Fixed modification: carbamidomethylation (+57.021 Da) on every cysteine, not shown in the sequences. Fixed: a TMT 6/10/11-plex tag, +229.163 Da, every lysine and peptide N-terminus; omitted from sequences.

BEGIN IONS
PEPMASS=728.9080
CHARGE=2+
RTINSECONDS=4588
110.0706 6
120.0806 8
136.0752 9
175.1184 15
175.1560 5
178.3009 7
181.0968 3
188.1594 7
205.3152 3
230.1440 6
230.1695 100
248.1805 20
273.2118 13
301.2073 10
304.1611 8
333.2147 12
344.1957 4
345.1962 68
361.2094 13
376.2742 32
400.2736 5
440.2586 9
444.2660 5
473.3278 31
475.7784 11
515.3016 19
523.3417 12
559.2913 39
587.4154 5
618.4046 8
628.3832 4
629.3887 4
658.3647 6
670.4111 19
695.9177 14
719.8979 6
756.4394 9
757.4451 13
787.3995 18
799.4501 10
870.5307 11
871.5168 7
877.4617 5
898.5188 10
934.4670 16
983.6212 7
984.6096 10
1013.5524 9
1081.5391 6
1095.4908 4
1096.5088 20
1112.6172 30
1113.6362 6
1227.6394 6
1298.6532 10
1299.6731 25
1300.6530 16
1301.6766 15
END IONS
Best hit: N[+0.9840]VDVEFFK (prob. 0.99)
Mods: deamidation on N1
Calculated mass: 1455.8015 Da
Mass error: -0.1 ppm
Observed mass: 1455.801 Da
Order not fixed by the main ion series: none
Peak annotations:
376.2742 y1
523.3417 y2
670.4111 y3
799.4501 y4
898.5188 y5
1013.5524 y6
1112.6172 y7
345.1962 b1
444.2660 b2
559.2913 b3
658.3647 b4
787.3995 b5
934.4670 b6
1081.5391 b7
719.8979 precursor-18(2+)
120.0806 imm F
230.1695 cleaved tag

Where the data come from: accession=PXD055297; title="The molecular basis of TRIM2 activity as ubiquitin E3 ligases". The study covers Homo sapiens and Mus musculus. Conditions of this sample: method: TMT isobaric labelling, high pH reversed-phase fractionation, nanoLC-MS/MS DDA; fraction: fraction 11. Proteins were subjected to digestion with trypsin. MS2 fragmentation method: HCD.